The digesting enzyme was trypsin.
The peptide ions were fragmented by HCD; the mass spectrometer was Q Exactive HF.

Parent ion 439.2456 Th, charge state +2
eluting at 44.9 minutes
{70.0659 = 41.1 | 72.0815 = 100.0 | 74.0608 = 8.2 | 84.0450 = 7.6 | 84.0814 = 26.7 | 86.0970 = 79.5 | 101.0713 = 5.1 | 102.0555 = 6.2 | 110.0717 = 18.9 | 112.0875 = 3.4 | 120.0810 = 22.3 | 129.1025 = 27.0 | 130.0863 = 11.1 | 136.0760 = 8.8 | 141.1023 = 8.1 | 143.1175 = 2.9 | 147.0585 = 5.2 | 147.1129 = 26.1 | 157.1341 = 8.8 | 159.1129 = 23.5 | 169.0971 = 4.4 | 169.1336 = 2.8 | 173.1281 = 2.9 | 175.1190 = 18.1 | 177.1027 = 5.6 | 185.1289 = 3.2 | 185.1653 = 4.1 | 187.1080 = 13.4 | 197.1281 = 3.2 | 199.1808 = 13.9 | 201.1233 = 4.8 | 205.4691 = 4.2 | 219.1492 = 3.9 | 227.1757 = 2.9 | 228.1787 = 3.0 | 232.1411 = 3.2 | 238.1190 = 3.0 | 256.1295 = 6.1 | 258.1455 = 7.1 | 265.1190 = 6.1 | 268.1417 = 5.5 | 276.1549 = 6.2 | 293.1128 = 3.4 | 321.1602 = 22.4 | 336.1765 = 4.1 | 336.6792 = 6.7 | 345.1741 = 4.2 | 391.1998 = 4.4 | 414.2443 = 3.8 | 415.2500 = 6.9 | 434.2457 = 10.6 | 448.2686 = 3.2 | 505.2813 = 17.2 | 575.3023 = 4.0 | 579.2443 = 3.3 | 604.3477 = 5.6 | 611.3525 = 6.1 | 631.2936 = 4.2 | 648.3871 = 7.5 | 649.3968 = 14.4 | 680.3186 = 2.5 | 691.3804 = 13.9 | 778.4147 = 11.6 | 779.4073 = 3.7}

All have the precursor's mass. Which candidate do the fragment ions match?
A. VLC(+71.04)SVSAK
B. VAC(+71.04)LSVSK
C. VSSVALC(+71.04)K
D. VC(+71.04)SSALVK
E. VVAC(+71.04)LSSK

(C)

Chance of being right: 0.90
Marked peaks: imm(V) 72.0815, imm(K-NH3) 84.0814, imm(L/I) 86.0970, y1-H2O 129.1025, y1-NH3 130.0863, y1 147.1129, internal AL-CO 157.1341, a2 159.1129, b2-H2O 169.0971, internal AL 185.1289, b2 187.1080, b3-H2O 256.1295, internal SVA 258.1455, y2 321.1602, y3 434.2457, y4 505.2813, y5 604.3477, y6 691.3804, y7 778.4147